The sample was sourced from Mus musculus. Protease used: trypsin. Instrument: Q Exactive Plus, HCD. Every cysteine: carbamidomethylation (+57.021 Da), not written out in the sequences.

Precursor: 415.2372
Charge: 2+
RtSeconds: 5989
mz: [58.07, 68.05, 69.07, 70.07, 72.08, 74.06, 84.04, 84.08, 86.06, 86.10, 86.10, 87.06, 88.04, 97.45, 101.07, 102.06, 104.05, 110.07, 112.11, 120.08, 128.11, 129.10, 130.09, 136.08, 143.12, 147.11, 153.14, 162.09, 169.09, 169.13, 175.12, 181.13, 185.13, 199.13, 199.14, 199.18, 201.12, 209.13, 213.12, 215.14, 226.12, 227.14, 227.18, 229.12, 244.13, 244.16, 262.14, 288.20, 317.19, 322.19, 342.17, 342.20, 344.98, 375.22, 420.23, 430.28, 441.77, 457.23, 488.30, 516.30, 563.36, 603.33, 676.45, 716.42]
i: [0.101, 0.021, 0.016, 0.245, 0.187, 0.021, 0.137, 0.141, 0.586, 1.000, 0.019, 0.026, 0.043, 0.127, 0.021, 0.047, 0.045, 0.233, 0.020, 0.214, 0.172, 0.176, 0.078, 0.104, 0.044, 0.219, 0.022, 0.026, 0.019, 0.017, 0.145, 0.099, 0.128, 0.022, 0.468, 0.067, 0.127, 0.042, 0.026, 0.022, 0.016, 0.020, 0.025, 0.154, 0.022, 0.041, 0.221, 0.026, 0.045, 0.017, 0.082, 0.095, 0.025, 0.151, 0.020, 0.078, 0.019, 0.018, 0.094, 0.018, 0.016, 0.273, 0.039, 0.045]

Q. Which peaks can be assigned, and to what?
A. 84.08 is imm. K-NH3, 86.06 is a1, 86.10 is imm. L/I, 88.04 is imm. D, 129.10 is y1-H2O, 130.09 is y1-NH3, 147.11 is y1, 199.14 is a2, 199.18 is internal LL-CO, 201.12 is internal LD-CO, 209.13 is b2-H2O, 227.14 is b2, 227.18 is internal LL, 229.12 is internal LD, 244.13 is y2-H2O, 262.14 is y2, 342.17 is b3, 342.20 is internal LDL, 375.22 is y3, 457.23 is internal DLLD, 488.30 is y4, 603.33 is y5, 716.42 is y6

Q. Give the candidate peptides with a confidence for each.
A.
#1 (ac)-ALDLLDK (prob. 90%)

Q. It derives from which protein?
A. Casein kinase II subunit alpha' (Csnk2a2, O54833), residues 298 to 304 (not unique: other genes encoding it, 3).

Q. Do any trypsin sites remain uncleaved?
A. The peptide contains none.